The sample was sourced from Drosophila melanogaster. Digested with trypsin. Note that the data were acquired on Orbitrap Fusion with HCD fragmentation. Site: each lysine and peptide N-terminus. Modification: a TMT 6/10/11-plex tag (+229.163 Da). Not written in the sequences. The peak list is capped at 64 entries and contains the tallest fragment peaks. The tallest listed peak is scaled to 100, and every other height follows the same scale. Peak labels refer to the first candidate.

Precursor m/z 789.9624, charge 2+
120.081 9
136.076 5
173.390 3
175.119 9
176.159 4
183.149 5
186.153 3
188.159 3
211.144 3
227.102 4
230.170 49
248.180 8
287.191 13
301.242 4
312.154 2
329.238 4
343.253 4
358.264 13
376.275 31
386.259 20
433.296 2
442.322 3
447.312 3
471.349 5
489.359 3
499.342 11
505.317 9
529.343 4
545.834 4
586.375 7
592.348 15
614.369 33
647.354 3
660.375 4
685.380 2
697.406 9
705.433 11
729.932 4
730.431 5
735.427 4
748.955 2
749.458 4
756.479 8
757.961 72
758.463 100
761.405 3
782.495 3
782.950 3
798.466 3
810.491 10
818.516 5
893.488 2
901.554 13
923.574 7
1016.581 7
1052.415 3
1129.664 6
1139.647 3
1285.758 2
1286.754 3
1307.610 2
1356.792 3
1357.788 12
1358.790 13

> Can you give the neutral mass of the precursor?
1577.910 Da, from (m/z − 1.00728) × 2.

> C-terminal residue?
The residue is lysine (K).

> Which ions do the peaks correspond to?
[(376.275, "y1 +K"), (505.317, "y2 +E"), (592.348, "y3 +S"), (705.433, "y4 +I"), (818.516, "y5 +I"), (287.191, "b1 +G"), (386.259, "b2 +V"), (499.342, "b3 +I"), (614.369, "b4 +D"), (761.405, "b5 +M(ox)"), (901.554, "y6-CH4SO"), (1016.581, "y7-CH4SO"), (1129.664, "y8-CH4SO"), (697.406, "b5-CH4SO"), (810.491, "b6-CH4SO"), (923.574, "b7-CH4SO"), (1139.647, "b9-CH4SO"), (358.264, "a2"), (471.349, "a3"), (586.375, "a4"), (757.961, "prec-CH4SO^2"), (230.170, "cleaved tag"), (758.463, "prec-CH4SO^2 M+1")]

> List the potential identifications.
GVIDM(ox)IISEK (prob. 0.99)

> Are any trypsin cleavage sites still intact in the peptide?
No missed sites.

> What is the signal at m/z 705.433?
Peak m/z 705.433 -> y4: the last 4 residues (ISEK), charge 1+.

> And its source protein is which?
Succinyl-CoA:3-ketoacid-coenzyme A transferase, mitochondrial (Scot, Q9W058), residues 460 to 469; the same sequence is also encoded elsewhere (other genes: 1).

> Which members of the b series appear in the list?
b1, b2, b3, b4 and b5.